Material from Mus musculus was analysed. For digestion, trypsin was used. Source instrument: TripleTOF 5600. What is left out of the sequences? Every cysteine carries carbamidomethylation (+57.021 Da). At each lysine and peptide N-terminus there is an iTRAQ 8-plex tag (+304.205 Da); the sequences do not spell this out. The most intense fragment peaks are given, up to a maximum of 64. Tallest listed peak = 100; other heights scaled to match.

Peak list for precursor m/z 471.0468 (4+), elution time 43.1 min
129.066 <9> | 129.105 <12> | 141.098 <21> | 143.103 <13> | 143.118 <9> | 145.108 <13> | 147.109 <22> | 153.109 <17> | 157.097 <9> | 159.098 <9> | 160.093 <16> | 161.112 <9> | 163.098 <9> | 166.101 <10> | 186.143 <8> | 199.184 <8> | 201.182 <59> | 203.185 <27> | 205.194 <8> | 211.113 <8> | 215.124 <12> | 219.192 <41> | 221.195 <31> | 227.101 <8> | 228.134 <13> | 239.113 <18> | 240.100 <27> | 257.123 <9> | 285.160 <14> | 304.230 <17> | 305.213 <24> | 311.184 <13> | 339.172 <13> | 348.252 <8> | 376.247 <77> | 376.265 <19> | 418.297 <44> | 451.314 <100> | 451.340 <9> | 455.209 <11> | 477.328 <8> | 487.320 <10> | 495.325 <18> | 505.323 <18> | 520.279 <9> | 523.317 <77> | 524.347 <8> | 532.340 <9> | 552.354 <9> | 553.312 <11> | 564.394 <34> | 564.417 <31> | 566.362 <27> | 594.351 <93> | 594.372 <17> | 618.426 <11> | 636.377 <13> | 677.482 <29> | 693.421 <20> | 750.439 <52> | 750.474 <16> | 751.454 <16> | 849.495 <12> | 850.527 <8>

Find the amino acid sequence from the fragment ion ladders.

With m/z 471.0468 and charge 4+, the precursor has a neutral mass of 1880.158 Da.

For the y series, read from the C-terminus and start from water plus a proton (19.018):
y1 451.314: +432.296 = K(+304.21)
y2 564.394: +113.080 = L/I
y3 677.482: +113.088 = L/I
How far from the last y ion to MH+? 1203.68 = unidentified residues

Beginning at a proton (1.007), read the b ions from the N-terminus:
b1 376.247: +375.240 = A with the terminal +304.21
b2 523.317: +147.070 = F
b3 594.351: +71.034 = A
b4 693.421: +99.070 = V
b5 750.439: +57.018 = G

Given the precursor mass, the b ion at 750.439 and the y ion at 677.482 break bonds that are 454.25 apart: unidentified residues

Reading, N- to C-terminus: AFAVG[gap 454.25]LLK (unresolved stretches are given as masses). L = Leu or Ile.

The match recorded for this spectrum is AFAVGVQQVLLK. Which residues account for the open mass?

454.25 Da is VQQV, whose residues add up to 454.254.
The whole peptide comes to 1880.171 Da, against 1880.158 measured.

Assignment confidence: 99%
Annotation:
451.314	y1 +K
564.394	y2 +L
677.482	y3 +L
376.247	b1 +A
523.317	b2 +F
594.351	b3 +A
693.421	b4 +V
750.439	b5 +G
348.252	a1
495.325	a2
566.362	a3
228.134	internal AVG
305.213	intact tag